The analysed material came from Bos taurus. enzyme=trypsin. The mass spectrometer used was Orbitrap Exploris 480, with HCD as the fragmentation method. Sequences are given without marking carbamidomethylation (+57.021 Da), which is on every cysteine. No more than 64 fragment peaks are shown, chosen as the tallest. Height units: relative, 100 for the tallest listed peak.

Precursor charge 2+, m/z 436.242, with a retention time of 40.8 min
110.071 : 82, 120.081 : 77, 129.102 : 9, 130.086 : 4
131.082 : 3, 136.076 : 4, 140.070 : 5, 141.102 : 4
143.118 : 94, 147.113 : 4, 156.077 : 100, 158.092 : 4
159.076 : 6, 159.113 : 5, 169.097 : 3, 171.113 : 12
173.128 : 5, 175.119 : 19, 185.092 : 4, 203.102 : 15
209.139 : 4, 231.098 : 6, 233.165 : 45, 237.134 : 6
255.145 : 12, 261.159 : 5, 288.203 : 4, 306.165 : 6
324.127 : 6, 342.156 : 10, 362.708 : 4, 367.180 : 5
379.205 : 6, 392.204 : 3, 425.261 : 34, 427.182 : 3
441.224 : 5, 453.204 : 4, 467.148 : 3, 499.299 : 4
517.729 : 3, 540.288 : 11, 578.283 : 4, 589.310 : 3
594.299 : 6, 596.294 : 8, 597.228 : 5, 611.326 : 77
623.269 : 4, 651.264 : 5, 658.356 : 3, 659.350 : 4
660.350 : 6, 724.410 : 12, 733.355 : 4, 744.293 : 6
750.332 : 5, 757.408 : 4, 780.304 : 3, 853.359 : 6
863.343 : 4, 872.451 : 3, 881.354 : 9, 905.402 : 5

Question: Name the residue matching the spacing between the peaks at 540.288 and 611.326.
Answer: Gap of 71.038 observed, consistent with residue mass 71.037 for alanine (A).

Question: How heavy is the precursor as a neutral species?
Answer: Take the m/z, subtract 1.00728, multiply what remains by 2, and you get 870.469 Da.

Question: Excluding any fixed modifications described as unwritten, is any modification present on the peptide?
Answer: None to report.

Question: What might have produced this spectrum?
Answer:
  FIADHIR [firm]

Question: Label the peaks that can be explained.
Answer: 110.071 imm H | 120.081 imm F | 158.092 y(1)-NH3 | 175.119 y(1) | 233.165 a(2) | 261.159 b(2) | 288.203 y(2) | 306.165 y(5)++ | 324.127 int. ADH | 362.708 y(6)++ | 425.261 y(3) | 540.288 y(4) | 594.299 y(5)-NH3 | 611.326 y(5) | 724.410 y(6)

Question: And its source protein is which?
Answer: S-formylglutathione hydrolase (ESD, Q08E20), residues 268 to 274.

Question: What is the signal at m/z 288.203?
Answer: It is y(2) at m/z 288.203: the last 2 residues (IR), charge 1+.

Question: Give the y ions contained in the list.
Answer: y1, y2, y3, y4, y5 and y6.